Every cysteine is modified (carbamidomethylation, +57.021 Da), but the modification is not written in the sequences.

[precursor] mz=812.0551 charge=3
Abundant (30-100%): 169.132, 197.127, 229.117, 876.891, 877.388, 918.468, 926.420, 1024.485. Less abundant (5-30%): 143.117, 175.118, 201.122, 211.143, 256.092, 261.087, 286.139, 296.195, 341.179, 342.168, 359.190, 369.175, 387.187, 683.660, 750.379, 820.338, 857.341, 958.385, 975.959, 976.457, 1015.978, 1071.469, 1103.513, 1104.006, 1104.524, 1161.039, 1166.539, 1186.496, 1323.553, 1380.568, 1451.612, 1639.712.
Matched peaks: {"169.132": "int(PV-CO)", "175.118": "y1+", "197.127": "int(PV)", "201.122": "a2+", "229.117": "b2+", "286.139": "b3+", "296.195": "int(PVV)", "359.190": "a4+", "369.175": "b4-H2O+", "387.187": "b4+", "857.341": "y6+", "876.891": "y15++", "877.388": "y15++ isotope", "926.420": "y16++", "958.385": "y7+", "975.959": "y17++", "976.457": "y17++ isotope", "1015.978": "y18-NH3++", "1024.485": "y18++", "1071.469": "y8+", "1103.513": "y20++", "1104.006": "y20++ isotope", "1161.039": "y21++", "1186.496": "y9+", "1323.553": "y10+", "1380.568": "y11+", "1451.612": "y12+"}
First choice: LDGTPVVISTAGHDLTCAQYCR (99%)
Monoisotopic mass: 2433.1417 Da | Precursor mass error: +0.7 ppm | Share of listed intensity explained: 75% | Bonds covered: 15 of 21 | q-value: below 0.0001 | Measured neutral mass: 2433.143 Da | Stretches of unproven order: I8-T10, C17-C21

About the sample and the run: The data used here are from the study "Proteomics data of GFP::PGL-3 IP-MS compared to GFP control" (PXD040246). Organism(s): Caenorhabditis elegans. Experimental condition: material: embryos; treatment: heat stress (26 °C); extract: GFP-Trap immunoprecipitation. The enzyme used for digestion was trypsin. The mass spectrometer used was Orbitrap Exploris 480, with HCD as the fragmentation method.